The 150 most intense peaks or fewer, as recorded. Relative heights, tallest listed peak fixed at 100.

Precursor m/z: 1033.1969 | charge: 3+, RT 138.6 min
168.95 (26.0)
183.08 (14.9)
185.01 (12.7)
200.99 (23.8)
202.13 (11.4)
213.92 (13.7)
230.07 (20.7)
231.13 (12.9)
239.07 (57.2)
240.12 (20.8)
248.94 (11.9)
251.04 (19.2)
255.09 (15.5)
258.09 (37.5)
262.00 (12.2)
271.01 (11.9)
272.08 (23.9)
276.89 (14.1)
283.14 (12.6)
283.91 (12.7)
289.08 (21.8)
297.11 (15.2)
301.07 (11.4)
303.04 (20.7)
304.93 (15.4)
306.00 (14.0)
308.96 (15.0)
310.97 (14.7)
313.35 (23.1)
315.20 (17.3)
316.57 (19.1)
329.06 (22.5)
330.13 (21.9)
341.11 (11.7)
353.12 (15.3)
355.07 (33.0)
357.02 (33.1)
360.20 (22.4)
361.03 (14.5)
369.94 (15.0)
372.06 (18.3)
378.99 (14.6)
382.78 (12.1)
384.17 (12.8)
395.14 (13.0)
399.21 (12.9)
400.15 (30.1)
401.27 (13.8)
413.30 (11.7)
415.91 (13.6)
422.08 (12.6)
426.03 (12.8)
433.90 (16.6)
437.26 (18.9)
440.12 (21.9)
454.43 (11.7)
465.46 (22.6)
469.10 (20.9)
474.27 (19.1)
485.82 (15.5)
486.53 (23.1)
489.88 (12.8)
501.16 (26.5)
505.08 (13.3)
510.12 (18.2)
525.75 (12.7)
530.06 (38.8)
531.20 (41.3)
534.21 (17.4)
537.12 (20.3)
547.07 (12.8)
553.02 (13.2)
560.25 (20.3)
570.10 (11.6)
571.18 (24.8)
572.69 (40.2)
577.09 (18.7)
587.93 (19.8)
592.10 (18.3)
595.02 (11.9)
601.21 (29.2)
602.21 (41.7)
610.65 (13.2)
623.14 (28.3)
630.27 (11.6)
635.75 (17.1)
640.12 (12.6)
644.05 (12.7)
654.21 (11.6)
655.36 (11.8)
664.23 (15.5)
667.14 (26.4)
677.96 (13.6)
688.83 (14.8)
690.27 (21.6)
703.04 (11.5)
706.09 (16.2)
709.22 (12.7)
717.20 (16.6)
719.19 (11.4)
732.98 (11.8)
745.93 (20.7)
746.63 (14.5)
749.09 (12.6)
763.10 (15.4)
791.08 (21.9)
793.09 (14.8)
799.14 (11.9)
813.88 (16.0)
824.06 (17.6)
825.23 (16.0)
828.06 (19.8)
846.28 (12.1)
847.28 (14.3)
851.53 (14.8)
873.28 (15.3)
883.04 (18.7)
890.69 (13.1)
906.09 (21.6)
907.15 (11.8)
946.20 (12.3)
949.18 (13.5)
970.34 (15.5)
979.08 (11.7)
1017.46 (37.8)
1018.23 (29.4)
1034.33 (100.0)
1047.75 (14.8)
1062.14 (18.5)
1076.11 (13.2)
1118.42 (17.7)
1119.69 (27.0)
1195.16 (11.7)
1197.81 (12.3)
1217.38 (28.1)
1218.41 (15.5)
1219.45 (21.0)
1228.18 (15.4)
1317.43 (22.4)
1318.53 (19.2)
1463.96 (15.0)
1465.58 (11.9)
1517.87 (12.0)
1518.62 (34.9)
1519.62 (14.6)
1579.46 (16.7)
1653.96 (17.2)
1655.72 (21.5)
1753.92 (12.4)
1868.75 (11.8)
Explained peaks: {"303.04": "y3 +GVK", "360.20": "y4 +G", "530.06": "y6 +GL", "601.21": "y7 +A", "946.20": "y10 +TED", "1017.46": "y11 +A", "1118.42": "y12 +T", "1217.38": "y13 +V", "1653.96": "y17", "623.14": "y19+++ +NV", "258.09": "b3 +GAE", "329.06": "b4 +A", "400.15": "b5 +A", "847.28": "b9", "310.97": "b4-H2O", "230.07": "a3", "1218.41": "y13 isotope"}
Ranking:
- GAEAAANDFEALANVHSLVVTATEDAGLGGVK [0.90]
PTMs: none
Precursor error: +10.5 ppm
Bond coverage: 14 of 31

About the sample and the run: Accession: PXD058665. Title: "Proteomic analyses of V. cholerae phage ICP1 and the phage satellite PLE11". Species listed for the study: Vibrio cholerae O1 biovar El Tor str. N16961 and Vibrio phage ICP1_2006_E. Virions purified by micellar extraction, centrifugation and gel filtration; pooled fractions run on SDS-PAGE, lanes cut and trypsin digested in gel; nanoLC C18 140-min gradient, Orbitrap Fusion Lumos data-dependent top-20 MS/MS; PEAKS search. Conditions of this sample: strain: ICP1_2006_Dha_E deltaCRISPR deltacas2-3; material: purified ICP1 virions; genotype: PLE-negative host; treatment: infection with ICP1_2006_Dha_E deltaCRISPR deltacas2-3 at MOI 2.5. Peptides were generated by digestion with trypsin. Instrument: Orbitrap Fusion Lumos (fragmentation by HCD). Fragments were measured at unit resolution, so match them within 0.5 m/z.